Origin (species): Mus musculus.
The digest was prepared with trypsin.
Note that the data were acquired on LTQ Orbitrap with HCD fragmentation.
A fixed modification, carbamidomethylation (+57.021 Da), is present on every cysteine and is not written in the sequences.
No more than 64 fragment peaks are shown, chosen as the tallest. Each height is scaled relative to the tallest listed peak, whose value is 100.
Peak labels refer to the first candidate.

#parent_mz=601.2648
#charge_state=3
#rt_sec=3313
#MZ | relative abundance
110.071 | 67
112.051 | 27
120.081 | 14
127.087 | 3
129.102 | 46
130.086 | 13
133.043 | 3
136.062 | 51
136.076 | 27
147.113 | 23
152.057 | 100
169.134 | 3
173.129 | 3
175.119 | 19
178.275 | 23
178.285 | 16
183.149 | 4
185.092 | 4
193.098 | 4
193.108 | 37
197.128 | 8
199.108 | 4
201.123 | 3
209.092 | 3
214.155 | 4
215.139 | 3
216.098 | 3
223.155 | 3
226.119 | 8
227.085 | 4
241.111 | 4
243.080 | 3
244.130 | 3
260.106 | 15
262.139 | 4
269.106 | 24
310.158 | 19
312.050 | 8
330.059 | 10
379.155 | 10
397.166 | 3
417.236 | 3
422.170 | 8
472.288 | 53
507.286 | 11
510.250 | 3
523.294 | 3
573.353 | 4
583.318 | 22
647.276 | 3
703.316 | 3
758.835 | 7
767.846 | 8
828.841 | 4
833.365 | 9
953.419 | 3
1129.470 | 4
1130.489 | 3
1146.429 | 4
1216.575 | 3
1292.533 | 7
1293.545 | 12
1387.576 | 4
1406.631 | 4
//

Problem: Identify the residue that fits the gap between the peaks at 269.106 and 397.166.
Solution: That is a gap of 128.060, so it matches glutamine (Q) (residue mass 128.059).

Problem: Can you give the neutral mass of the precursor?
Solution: 1800.773 Da. Working: subtract the proton mass 1.00728 from the m/z, then multiply by 3.

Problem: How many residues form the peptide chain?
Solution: 13 residues long.

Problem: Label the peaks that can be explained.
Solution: 147.11 -> y1, 262.14 -> y2, 422.17 -> y3, 1129.47 -> y8, 1292.53 -> y9, 703.32 -> y10++, 269.11 -> b2, 397.17 -> b3, 510.25 -> b4, 129.10 -> y1-H2O, 130.09 -> y1-NH3, 244.13 -> y2-H2O, 758.84 -> y11-NH3++, 379.16 -> b3-H2O, 241.11 -> a2, 110.07 -> immonium H, 133.04 -> immonium C(cam), 136.08 -> immonium Y, 1293.55 -> y9 13C

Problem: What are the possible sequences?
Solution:
1. HMQLYCDRYLCDK, 99%

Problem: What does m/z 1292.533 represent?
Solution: That's y9 at m/z 1292.533, in other words the last 9 residues (YCDRYLCDK), charge 1+.

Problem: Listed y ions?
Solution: y1, y2, y3, y8, y9 and y10.

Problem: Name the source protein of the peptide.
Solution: DNA replication licensing factor MCM5 (Mcm5, P49718), residues 244 to 256.

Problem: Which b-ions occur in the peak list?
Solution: b2, b3 and b4.